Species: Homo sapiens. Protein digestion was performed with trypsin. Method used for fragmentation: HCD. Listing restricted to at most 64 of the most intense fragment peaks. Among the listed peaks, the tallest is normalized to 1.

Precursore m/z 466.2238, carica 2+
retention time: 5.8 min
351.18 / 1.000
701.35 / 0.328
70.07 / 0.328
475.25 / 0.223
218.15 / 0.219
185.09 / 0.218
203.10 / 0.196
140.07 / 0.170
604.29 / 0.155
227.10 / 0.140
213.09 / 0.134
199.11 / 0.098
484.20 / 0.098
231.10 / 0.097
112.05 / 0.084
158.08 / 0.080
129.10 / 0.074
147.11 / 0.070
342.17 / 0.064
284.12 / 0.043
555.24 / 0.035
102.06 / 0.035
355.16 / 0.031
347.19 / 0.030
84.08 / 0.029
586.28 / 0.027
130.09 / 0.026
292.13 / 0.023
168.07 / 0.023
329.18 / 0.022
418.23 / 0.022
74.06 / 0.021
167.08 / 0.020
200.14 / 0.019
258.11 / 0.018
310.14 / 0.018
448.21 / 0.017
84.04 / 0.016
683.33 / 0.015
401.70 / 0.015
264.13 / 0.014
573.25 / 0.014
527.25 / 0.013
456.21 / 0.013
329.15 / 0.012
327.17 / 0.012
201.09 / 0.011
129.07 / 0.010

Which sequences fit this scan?
ETPEGAEAK [99%]

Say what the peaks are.
70.07 (imm(P)) | 74.06 (imm(T)) | 84.04 (imm(E-H2O)) | 84.08 (imm(K-NH3)) | 102.06 (a1) | 129.07 (int. GA) | 129.10 (y1-H2O) | 130.09 (y1-NH3) | 147.11 (y1) | 199.11 (int. TP) | 200.14 (y2-H2O) | 201.09 (int. AE) | 203.10 (a2) | 213.09 (b2-H2O) | 218.15 (y2) | 227.10 (int. PE) | 231.10 (b2) | 258.11 (int. EGA) | 284.12 (int. PEG) | 310.14 (b3-H2O) | 329.15 (int. GAEA) | 329.18 (y3-H2O) | 342.17 (y7-H2O^2) | 347.19 (y3) | 351.18 (y7^2) | 355.16 (int. PEGA) | 401.70 (y8^2) | 418.23 (y4) | 475.25 (y5) | 484.20 (int. PEGAE) | 555.24 (int. PEGAEA) | 586.28 (y6-H2O) | 604.29 (y6) | 683.33 (y7-H2O) | 701.35 (y7)

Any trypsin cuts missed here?
Zero missed sites.

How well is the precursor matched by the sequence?
m/z (calc) = 466.2220; error = +3.9 ppm.

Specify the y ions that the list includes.
y1, y2, y3, y4, y5, y6, y7 and y8.